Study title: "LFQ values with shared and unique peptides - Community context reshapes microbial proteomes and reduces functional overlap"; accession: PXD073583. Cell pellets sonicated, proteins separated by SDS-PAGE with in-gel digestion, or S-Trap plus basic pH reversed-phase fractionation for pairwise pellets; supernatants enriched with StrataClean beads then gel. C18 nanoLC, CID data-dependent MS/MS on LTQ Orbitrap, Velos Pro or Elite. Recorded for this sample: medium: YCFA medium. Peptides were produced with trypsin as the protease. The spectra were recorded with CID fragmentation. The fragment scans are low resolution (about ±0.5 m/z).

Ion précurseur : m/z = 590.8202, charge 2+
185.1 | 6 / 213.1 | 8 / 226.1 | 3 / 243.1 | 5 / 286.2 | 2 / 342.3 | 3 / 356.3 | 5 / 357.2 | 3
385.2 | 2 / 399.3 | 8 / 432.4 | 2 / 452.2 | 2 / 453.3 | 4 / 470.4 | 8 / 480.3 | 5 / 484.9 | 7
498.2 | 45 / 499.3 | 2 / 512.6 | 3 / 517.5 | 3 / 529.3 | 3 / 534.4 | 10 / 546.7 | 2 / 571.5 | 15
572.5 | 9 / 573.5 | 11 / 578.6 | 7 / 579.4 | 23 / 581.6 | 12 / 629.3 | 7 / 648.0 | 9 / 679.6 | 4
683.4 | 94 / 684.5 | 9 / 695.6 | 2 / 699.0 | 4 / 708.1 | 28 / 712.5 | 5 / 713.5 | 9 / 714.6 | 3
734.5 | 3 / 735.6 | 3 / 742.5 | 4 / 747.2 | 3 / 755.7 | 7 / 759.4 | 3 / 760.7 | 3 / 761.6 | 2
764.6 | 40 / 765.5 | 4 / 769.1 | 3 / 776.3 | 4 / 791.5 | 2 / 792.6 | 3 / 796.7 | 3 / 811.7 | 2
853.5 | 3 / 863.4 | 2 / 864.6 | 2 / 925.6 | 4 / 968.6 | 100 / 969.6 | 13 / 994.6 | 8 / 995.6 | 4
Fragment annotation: y5 = 683.4, y7 = 853.5, y8 = 968.6, y9++ = 534.4, b2 = 213.1, b4 = 385.2, b5 = 498.2, b7 = 742.5, b5-H2O = 480.3, a2 = 185.1, prec-H2O++ = 581.6, b5 13C = 499.3, y5 13C = 684.5, y8 13C = 969.6
Rank 1: LVN(+0.98)GIPFYTR (99%)
Molecular formula: C56H85N13O15
Precursor mass error: -2.5 ppm
Share of listed intensity explained: 51%
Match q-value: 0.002
Source protein: Spore germination protein YaaH (SAMN02745229_01391, A0A1M5XXX9)
Protein positions: 470-479
Organism: Butyrivibrio fibrisolvens